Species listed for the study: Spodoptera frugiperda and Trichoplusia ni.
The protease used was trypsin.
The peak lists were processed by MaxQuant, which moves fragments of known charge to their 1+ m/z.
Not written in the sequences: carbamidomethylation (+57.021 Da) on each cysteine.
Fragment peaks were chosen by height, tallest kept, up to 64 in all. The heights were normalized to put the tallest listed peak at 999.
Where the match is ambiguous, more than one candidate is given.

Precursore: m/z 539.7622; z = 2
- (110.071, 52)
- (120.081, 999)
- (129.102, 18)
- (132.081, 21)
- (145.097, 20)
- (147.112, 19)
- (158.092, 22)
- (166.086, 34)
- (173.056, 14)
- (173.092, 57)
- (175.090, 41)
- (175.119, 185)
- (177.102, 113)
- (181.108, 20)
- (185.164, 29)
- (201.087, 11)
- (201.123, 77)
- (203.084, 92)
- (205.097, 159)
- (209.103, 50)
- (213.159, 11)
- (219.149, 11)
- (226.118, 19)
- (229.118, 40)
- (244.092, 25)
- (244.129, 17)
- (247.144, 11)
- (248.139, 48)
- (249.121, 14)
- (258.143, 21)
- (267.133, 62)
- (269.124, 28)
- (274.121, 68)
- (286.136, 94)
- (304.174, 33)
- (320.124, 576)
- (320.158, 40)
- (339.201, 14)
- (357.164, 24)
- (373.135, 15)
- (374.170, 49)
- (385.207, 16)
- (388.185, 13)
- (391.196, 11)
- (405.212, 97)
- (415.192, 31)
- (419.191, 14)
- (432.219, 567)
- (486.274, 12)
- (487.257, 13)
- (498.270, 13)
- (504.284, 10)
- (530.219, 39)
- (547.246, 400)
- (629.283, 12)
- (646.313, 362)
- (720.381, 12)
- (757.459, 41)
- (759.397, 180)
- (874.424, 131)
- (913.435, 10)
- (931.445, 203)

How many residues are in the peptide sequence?
10 residues long.

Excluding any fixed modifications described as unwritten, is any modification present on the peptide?
No modifications to list.

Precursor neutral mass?
M = (m/z − 1.00728) × 2 = 1077.510 Da.

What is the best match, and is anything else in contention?
FGDLVDGAER
Confidence: 99%

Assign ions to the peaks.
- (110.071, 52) ?
- (120.081, 999) imm F
- (129.102, 18) ?
- (132.081, 21) ?
- (145.097, 20) ?
- (147.112, 19) ?
- (158.092, 22) y1-NH3
- (166.086, 34) ?
- (173.056, 14) internal GD
- (173.092, 57) internal AE-CO
- (175.090, 41) ?
- (175.119, 185) y1
- (177.102, 113) a2
- (181.108, 20) ?
- (185.164, 29) internal LV-CO
- (201.087, 11) internal AE
- (201.123, 77) internal DL-CO
- (203.084, 92) ?
- (205.097, 159) b2
- (209.103, 50) ?
- (213.159, 11) internal LV
- (219.149, 11) ?
- (226.118, 19) ?
- (229.118, 40) internal DL
- (244.092, 25) internal DGA
- (244.129, 17) ?
- (247.144, 11) ?
- (248.139, 48) ?
- (249.121, 14) ?
- (258.143, 21) ?
- (267.133, 62) ?
- (269.124, 28) ?
- (274.121, 68) ?
- (286.136, 94) ?
- (304.174, 33) ?
- (320.124, 576) b3
- (320.158, 40) ?
- (339.201, 14) ?
- (357.164, 24) ?
- (373.135, 15) internal DGAE
- (374.170, 49) ?
- (385.207, 16) internal GDLV
- (388.185, 13) ?
- (391.196, 11) ?
- (405.212, 97) ?
- (415.192, 31) b4-H2O
- (419.191, 14) ?
- (432.219, 567) y4
- (486.274, 12) ?
- (487.257, 13) ?
- (498.270, 13) ?
- (504.284, 10) ?
- (530.219, 39) y5-NH3
- (547.246, 400) y5
- (629.283, 12) ?
- (646.313, 362) y6
- (720.381, 12) ?
- (757.459, 41) ?
- (759.397, 180) y7
- (874.424, 131) y8
- (913.435, 10) y9-H2O
- (931.445, 203) y9

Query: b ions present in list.
b2 and b3.